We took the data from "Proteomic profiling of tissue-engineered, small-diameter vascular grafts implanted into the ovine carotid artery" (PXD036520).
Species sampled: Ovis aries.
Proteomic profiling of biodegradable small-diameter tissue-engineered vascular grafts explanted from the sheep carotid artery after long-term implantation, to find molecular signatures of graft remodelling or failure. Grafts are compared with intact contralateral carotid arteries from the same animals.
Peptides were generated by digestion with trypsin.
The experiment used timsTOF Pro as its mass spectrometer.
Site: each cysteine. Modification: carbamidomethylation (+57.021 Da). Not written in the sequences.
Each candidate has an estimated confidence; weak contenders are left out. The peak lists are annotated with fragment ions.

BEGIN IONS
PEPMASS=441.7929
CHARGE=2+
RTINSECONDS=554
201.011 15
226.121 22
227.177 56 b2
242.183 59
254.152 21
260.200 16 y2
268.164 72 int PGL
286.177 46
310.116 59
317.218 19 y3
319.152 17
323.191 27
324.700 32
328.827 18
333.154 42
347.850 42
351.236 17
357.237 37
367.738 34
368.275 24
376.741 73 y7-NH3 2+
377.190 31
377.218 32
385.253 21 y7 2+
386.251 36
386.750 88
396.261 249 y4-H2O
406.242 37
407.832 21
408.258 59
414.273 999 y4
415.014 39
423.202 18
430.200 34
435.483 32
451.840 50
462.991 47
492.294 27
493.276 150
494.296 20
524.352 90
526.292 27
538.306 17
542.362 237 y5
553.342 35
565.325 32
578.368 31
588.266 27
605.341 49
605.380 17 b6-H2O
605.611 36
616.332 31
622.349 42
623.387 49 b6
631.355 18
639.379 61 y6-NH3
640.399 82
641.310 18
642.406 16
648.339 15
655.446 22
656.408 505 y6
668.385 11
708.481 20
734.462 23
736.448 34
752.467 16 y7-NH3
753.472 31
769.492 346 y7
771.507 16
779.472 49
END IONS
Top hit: ILNKPGLK (almost certain)
Mods: none
Elemental formula: C41H75N11O10
Calculated mass: 881.5698 Da
Mass error: +1.6 ppm
Cleavages seen: 6 of 7
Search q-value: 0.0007